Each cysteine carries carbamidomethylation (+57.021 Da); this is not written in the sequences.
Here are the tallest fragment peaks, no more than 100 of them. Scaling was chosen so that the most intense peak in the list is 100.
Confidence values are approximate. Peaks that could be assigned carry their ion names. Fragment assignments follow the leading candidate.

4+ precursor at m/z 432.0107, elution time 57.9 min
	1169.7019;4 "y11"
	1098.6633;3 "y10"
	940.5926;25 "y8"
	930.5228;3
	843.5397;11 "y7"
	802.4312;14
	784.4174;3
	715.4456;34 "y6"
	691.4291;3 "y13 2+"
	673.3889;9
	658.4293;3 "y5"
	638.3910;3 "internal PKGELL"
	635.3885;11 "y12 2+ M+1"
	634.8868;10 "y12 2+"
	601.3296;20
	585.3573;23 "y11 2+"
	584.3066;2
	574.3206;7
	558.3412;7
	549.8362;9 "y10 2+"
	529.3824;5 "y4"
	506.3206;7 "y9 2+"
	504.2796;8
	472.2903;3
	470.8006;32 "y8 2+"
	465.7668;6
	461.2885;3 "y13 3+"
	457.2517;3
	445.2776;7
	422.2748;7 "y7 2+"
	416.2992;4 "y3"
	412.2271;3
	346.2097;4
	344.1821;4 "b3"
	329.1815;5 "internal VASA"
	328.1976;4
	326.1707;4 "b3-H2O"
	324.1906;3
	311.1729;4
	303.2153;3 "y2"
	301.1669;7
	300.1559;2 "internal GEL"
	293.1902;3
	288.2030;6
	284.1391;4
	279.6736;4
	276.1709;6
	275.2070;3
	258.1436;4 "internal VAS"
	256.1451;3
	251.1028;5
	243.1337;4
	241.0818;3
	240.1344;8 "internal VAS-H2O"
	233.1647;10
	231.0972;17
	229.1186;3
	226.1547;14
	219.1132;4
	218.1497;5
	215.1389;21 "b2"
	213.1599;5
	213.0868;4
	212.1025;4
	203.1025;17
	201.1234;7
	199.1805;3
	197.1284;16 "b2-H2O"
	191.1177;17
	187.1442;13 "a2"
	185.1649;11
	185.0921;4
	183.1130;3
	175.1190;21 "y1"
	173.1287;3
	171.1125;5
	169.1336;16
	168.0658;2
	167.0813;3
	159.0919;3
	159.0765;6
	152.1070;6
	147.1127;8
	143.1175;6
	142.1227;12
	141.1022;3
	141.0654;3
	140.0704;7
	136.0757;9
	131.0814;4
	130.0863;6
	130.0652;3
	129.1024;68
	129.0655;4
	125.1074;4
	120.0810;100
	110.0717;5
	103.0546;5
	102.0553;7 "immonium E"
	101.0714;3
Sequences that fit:
1. LTEIVASAPKGELLKR (99%)
Error: -3.4 ppm | Explained intensity: 34% | Bond coverage: 14 of 15 | Source protein: Ribosome quality control complex subunit NEMF (NEMF, O60524) | Measured neutral mass: 1724.014 Da | Order not shown by the fragments: L1-T2
Probably mixed in: FAFKEVEVQAK/3 at m/z 432.57, with y1 147.1127, y2 218.1497, b2 219.1132, y3 346.2097, y4 445.2776, y5 574.3206, y6 673.3889, y7 802.4312, y8 930.5228

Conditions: Derived from Homo sapiens. Experimental condition: material: fibroblast cells; treatment: interleukin 1-beta; extract: nuclear protein fraction; method: data-dependent LC-MS/MS, Q Exactive, label-free. The protein sample was treated with trypsin for digestion. Which fragmentation method? HCD.